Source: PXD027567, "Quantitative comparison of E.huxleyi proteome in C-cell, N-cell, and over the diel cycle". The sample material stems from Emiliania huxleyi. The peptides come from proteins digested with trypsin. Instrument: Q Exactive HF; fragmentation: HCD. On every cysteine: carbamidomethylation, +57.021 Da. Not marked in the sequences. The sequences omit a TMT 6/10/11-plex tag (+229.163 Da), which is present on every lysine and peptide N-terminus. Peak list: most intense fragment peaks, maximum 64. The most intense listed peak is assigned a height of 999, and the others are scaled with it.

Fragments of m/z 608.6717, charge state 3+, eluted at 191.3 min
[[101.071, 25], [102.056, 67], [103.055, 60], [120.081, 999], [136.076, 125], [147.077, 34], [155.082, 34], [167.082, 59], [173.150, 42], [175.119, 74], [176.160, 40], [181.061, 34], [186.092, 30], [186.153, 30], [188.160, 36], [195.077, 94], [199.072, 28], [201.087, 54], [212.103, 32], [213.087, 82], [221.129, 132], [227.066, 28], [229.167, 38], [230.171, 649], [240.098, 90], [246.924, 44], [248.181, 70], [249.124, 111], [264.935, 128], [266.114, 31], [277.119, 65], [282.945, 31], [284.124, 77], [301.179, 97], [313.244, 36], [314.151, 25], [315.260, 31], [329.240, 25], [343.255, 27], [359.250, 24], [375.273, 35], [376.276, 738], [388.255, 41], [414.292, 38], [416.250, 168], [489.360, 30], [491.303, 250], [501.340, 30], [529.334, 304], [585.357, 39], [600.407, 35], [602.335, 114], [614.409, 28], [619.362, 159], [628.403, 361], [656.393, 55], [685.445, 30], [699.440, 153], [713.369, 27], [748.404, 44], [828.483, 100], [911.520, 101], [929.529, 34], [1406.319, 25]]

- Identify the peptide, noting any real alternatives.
  WLVAETFEQDK
ID confidence: 0.99

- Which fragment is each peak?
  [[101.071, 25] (immonium Q), [102.056, 67] (immonium E), [103.055, 60] (unassigned), [120.081, 999] (immonium F), [136.076, 125] (unassigned), [147.077, 34] (unassigned), [155.082, 34] (unassigned), [167.082, 59] (unassigned), [173.150, 42] (unassigned), [175.119, 74] (unassigned), [176.160, 40] (unassigned), [181.061, 34] (unassigned), [186.092, 30] (unassigned), [186.153, 30] (unassigned), [188.160, 36] (unassigned), [195.077, 94] (unassigned), [199.072, 28] (unassigned), [201.087, 54] (int. AE), [212.103, 32] (unassigned), [213.087, 82] (unassigned), [221.129, 132] (int. TF-28), [227.066, 28] (unassigned), [229.167, 38] (unassigned), [230.171, 649] (whole tag), [240.098, 90] (unassigned), [246.924, 44] (unassigned), [248.181, 70] (unassigned), [249.124, 111] (int. TF), [264.935, 128] (unassigned), [266.114, 31] (unassigned), [277.119, 65] (int. FE), [282.945, 31] (unassigned), [284.124, 77] (unassigned), [301.179, 97] (y3-18^2), [313.244, 36] (unassigned), [314.151, 25] (unassigned), [315.260, 31] (unassigned), [329.240, 25] (unassigned), [343.255, 27] (unassigned), [359.250, 24] (y1-17), [375.273, 35] (unassigned), [376.276, 738] (y1), [388.255, 41] (a1), [414.292, 38] (unassigned), [416.250, 168] (b1), [489.360, 30] (unassigned), [491.303, 250] (y2), [501.340, 30] (a2), [529.334, 304] (b2), [585.357, 39] (unassigned), [600.407, 35] (a3), [602.335, 114] (y3-17), [614.409, 28] (unassigned), [619.362, 159] (y3), [628.403, 361] (b3), [656.393, 55] (unassigned), [685.445, 30] (unassigned), [699.440, 153] (b4), [713.369, 27] (unassigned), [748.404, 44] (y4), [828.483, 100] (b5), [911.520, 101] (b6-18), [929.529, 34] (b6), [1406.319, 25] (unassigned)]

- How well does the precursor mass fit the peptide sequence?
  Error in ppm: +3.4 (calculated m/z 608.6696).

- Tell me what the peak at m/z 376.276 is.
  mz=376.276; ion=y1; description=the last residue (K), charge 1+

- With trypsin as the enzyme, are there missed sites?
  None present.